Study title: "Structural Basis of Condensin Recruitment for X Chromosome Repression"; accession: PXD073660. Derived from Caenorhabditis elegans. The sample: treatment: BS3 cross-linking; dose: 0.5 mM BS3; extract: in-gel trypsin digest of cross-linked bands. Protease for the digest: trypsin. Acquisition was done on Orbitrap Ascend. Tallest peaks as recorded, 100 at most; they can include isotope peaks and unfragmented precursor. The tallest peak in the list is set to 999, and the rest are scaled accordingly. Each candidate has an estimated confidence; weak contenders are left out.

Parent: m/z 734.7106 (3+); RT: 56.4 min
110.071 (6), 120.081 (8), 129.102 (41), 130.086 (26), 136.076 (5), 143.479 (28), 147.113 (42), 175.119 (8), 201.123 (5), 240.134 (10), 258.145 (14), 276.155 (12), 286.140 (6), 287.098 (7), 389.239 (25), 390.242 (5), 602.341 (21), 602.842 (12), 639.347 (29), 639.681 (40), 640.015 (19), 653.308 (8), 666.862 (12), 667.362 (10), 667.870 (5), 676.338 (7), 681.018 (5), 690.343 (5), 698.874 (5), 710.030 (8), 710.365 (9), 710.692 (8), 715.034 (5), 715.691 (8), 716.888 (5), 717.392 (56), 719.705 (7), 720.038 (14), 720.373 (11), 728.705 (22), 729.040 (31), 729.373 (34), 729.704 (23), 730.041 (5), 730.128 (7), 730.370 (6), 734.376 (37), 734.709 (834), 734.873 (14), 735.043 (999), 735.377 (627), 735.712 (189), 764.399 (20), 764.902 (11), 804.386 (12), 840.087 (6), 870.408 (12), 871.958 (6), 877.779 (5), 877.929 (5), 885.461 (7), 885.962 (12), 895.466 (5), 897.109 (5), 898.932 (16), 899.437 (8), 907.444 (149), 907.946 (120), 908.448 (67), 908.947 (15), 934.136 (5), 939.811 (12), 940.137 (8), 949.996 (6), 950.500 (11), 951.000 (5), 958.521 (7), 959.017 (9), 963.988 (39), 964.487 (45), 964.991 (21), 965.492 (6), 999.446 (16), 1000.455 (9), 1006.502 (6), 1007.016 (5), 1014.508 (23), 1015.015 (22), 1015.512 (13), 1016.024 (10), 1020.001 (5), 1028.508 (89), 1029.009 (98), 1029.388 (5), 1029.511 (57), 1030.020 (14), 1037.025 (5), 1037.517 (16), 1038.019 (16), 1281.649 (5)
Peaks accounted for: [(147.113, "y1"), (276.155, "y2"), (389.239, "y3"), (602.341, "y10^2"), (666.862, "y11^2"), (958.521, "y16^2"), (639.347, "y16^3"), (287.098, "b2"), (870.408, "b7"), (999.446, "b8"), (676.338, "b11^2"), (907.444, "b15^2"), (963.988, "b16^2"), (1028.508, "b17^2"), (129.102, "y1-18"), (130.086, "y1-17"), (258.145, "y2-18"), (949.996, "y16-17^2"), (1007.016, "y17-18^2"), (898.932, "b15-17^2"), (1020.001, "b17-17^2"), (728.705, "p-18^3"), (734.709, "p^3"), (201.123, "internal LS"), (120.081, "Imm-F"), (390.242, "y3 13C"), (602.842, "y10^2 13C"), (639.681, "y16^3 13C"), (640.015, "y16^3 13C2"), (667.362, "y11^2 13C"), (667.870, "y11^2 13C2"), (729.040, "p-18^3 13C"), (729.373, "p-18^3 13C2"), (729.704, "p-18^3 13C3"), (735.043, "p^3 13C"), (735.377, "p^3 13C2"), (735.712, "p^3 13C3"), (899.437, "b15-17^2 13C"), (907.946, "b15^2 13C"), (908.448, "b15^2 13C2"), (908.947, "b15^2 13C3"), (950.500, "y16-17^2 13C"), (951.000, "y16-17^2 13C2"), (959.017, "y16^2 13C"), (964.487, "b16^2 13C"), (964.991, "b16^2 13C2"), (965.492, "b16^2 13C3"), (1000.455, "b8 13C"), (1029.009, "b17^2 13C"), (1029.511, "b17^2 13C2"), (1030.020, "b17^2 13C3")]
Ranked matches:
* (+57.02)-NDANIREEPVRFLSDLEK	0.50
* ND(+57.02)ANIREEPVRFLSDLEK	0.20
Observed mass: 2201.110 Da